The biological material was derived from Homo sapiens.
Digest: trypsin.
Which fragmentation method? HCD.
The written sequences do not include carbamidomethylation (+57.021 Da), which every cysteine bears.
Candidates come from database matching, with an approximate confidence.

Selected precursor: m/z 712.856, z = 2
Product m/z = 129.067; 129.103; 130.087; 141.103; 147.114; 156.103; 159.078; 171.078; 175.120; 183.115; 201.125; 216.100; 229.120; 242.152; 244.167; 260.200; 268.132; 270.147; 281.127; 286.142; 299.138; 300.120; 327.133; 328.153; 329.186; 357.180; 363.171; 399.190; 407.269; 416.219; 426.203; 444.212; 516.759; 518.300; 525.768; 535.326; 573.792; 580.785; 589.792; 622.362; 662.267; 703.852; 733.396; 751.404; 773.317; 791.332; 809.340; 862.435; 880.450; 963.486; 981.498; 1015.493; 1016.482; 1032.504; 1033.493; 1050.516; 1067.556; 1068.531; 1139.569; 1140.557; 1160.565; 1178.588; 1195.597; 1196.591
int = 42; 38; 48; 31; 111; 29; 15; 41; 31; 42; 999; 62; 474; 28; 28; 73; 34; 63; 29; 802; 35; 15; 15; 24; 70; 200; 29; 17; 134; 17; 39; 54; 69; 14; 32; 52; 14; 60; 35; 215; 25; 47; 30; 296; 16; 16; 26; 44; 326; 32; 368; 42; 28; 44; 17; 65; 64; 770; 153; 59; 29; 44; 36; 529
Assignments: 129.07 is internal GA | 129.10 is y1-18 | 130.09 is y1-17 | 147.11 is y1 | 159.08 is internal AS | 201.13 is a2 | 216.10 is internal SQ | 229.12 is b2 | 242.15 is internal LGA | 260.20 is y2 | 268.13 is b3-18 | 286.14 is b3 | 329.19 is a4 | 357.18 is b4 | 363.17 is internal SQF | 407.27 is y3 | 416.22 is a5 | 426.20 is b5-18 | 444.21 is b5 | 518.30 is y4-17 | 525.77 is y9-18^2 | 535.33 is y4 | 589.79 is y11-18^2 | 622.36 is y5 | 703.85 is parent-18^2 | 733.40 is y6-18 | 751.40 is y6 | 862.44 is y7-18 | 880.45 is y7 | 963.49 is y8-18 | 981.50 is y8 | 1050.52 is y9-18 | 1068.53 is y9 | 1139.57 is y10 | 1178.59 is y11-18 | 1196.59 is y11
Candidate: DLGASTQ[+0.9840]ESQFLK
Certainty: 99%
Monoisotopic mass: 1423.6831 Da; Bonds covered: 11 of 12; From protein: Ephrin type-A receptor 8 (EPHA8, P29322); Location: 132-144; Protein's organism: Homo sapiens; Measured neutral mass: 1423.697 Da